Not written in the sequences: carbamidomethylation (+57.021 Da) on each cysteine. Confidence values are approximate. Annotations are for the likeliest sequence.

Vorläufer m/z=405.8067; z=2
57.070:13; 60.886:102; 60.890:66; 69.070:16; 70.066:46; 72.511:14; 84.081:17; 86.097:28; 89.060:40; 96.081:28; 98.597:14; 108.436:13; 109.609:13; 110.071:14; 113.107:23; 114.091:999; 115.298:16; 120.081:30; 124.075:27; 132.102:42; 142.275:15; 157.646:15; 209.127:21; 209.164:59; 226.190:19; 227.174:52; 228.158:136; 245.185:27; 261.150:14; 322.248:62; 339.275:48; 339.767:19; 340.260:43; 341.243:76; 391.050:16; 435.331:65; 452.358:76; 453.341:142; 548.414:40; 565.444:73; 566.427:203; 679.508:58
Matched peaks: 132.102 (y1) | 245.185 (y2) | 227.174 (b2) | 340.260 (b3) | 453.341 (b4) | 566.427 (b5) | 679.508 (b6) | 114.091 (y1-H2O) | 209.164 (b2-H2O) | 322.248 (b3-H2O) | 435.331 (b4-H2O) | 548.414 (b5-H2O) | 86.097 (immonium L/I)
Best hit: LLLLLLL
ID confidence: speculative, 20%
Lower-ranked matches: LLLLLIL (speculative, 20%); LLLLILL (speculative, 20%); LLLILLL (speculative, 20%); something else (speculative, 20%)
The sequence fits with Ile and with Leu.
Measured neutral mass: 809.599 Da

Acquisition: This one is from Rattus norvegicus. Recorded for this sample: material: bone marrow mesenchymal stem cells (lysate); pull-down: anti-IPO7 antibody; extract: immunoprecipitate. Digest: trypsin. Run on Q Exactive. Where isotope peaks gave a fragment's charge, it was converted to its singly charged m/z.